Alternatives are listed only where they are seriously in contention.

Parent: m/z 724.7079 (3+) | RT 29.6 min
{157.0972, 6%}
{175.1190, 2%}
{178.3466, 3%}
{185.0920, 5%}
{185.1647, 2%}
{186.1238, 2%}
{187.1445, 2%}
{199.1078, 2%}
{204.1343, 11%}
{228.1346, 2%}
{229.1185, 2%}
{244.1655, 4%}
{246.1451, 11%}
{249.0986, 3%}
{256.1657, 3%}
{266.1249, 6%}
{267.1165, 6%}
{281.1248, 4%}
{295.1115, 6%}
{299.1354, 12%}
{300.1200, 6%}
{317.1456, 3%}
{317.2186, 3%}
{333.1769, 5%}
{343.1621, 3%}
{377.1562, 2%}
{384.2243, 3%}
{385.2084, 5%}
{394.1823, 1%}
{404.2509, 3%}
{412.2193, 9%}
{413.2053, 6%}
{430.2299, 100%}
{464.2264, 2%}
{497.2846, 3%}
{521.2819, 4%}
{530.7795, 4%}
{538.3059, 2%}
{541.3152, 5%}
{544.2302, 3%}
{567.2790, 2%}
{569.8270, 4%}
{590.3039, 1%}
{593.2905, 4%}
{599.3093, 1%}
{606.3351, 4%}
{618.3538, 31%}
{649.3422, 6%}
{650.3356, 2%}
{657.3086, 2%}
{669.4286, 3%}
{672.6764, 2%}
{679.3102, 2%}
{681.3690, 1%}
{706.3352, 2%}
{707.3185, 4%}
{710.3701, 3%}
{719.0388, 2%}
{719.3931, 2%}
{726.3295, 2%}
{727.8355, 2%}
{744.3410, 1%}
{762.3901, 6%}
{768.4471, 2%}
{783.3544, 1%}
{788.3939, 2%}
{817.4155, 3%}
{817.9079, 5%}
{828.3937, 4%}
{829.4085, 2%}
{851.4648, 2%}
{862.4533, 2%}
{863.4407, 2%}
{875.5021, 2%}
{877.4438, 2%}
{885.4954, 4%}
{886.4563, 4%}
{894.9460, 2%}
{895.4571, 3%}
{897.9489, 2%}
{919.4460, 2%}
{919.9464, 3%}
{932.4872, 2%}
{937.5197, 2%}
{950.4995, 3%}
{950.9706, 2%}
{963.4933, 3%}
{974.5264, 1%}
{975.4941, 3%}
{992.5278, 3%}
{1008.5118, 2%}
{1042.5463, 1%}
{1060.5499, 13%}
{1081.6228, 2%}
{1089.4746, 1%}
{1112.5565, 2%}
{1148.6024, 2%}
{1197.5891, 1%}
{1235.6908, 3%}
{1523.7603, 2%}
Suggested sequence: (carb)-LVQHQPTQHPTSEELSIGK
Probability correct: 85%
Close rivals: something else (15%)
Modifications: carbamylation on the N-terminus
Calculated mass: 2171.0971 Da
Intensity explained: 24%
Bond coverage: 13 of 18
Measured neutral mass: 2171.102 Da
Order not shown by the fragments: P6-Q8, S12-E14, G18-K19
Ion assignments: 204.1343 = y2 | 317.2186 = y3 | 404.2509 = y4 | 862.4533 = y8 | 963.4933 = y9 | 1060.5499 = y10 | 530.7795 = y10 2+ | 599.3093 = y11 2+ | 1523.7603 = y14 | 762.3901 = y14 2+ | 894.9460 = y16 2+ | 1008.5118 = y18 2+ | 672.6764 = y18 3+ | 157.0972 = b1 | 256.1657 = b2 | 384.2243 = b3 | 521.2819 = b4 | 649.3422 = b5 | 975.4941 = b8 | 1112.5565 = b9 | 828.3937 = b14 2+ | 186.1238 = y2-H2O | 1042.5463 = y10-H2O | 590.3039 = y11-H2O 2+ | 817.4155 = y15-H2O 2+ | 817.9079 = y15-NH3 2+ | 919.4460 = b16-H2O 2+ | 919.9464 = b16-NH3 2+ | 719.0388 = prec-NH3 3+ | 394.1823 = int(QHQ) | 464.2264 = int(HQPT) | 657.3086 = int(PTSEEL)

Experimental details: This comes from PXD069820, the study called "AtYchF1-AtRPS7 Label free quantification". Organism of origin: Arabidopsis thaliana. Conditions of this sample: material: whole seedlings; time: 11 days old. Digest: trypsin. The fragmentation method was HCD, and the measurements were made on Orbitrap Fusion Lumos.